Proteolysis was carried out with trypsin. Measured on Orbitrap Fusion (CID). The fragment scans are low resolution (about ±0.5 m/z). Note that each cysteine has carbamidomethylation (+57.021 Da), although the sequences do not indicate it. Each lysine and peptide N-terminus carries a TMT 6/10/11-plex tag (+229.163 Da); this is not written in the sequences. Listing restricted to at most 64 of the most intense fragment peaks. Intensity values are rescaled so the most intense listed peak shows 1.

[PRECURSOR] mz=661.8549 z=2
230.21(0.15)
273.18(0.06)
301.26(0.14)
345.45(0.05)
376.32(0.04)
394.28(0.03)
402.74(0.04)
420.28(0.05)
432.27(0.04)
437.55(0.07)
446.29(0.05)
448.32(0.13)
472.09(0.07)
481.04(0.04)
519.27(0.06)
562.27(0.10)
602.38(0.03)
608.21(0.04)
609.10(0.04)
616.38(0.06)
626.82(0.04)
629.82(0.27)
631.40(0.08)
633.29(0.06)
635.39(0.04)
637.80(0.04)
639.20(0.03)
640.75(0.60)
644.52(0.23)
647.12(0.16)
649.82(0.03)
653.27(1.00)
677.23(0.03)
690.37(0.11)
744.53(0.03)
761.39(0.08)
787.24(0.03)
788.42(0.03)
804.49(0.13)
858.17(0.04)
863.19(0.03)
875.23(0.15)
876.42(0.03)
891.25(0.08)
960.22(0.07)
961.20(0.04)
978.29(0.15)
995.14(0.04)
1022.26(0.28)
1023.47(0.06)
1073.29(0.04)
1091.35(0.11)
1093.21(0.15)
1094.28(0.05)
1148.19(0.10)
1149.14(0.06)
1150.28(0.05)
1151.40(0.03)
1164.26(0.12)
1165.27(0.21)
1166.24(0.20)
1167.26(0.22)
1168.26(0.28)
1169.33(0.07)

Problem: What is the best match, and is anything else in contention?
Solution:
1. AFNQNSSLGR: 99%

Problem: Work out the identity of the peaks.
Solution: y9 1022.26, y8 875.23, b7 978.29, b1 301.26, b5 804.49, b2 448.32, b4 690.37, b8 1091.35, b3 562.27, b6 891.25, y7 761.39, b7-H2O 960.22, y6 633.29, y5 519.27, a1 273.18, a2 420.28, y4 432.27, y8 13C 876.42, b5-NH3 787.24

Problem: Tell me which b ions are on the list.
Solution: b1, b2, b3, b4, b5, b6, b7 and b8.